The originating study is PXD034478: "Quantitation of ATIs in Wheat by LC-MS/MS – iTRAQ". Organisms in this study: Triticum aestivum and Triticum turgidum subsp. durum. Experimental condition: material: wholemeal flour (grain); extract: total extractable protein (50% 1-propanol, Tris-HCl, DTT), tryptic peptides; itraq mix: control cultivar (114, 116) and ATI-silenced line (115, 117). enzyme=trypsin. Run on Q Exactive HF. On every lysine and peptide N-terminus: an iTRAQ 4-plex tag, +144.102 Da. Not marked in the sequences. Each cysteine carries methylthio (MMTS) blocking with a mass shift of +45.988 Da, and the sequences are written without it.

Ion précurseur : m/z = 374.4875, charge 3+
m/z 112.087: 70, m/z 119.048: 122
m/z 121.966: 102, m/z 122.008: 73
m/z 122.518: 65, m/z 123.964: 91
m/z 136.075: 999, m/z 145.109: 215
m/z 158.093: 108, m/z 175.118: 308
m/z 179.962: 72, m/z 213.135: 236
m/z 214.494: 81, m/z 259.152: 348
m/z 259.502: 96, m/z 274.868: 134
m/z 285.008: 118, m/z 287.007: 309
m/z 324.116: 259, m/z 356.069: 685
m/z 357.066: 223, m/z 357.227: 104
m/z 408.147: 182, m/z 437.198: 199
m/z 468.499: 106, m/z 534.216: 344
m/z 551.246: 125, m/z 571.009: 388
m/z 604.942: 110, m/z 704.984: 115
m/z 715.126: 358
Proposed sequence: NCYNLCR
Chance of being right: 99%
Elemental formula: C41[13C]3H72N13[15N]O12S4; Calculated mass: 1120.4408 Da; Precursor error: -0.1 ppm; Share of listed intensity explained: 47%; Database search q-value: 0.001; Observed mass: 1120.441 Da; Residues whose order the peaks leave open: none
Interpreted peaks: [(112.087, "imm(R-NH3)"), (136.075, "imm(Y)"), (145.109, "whole tag"), (158.093, "y1-NH3"), (175.118, "y1"), (259.152, "b1"), (324.116, "y2"), (408.147, "b2"), (437.198, "y3"), (534.216, "y4-NH3"), (551.246, "y4")]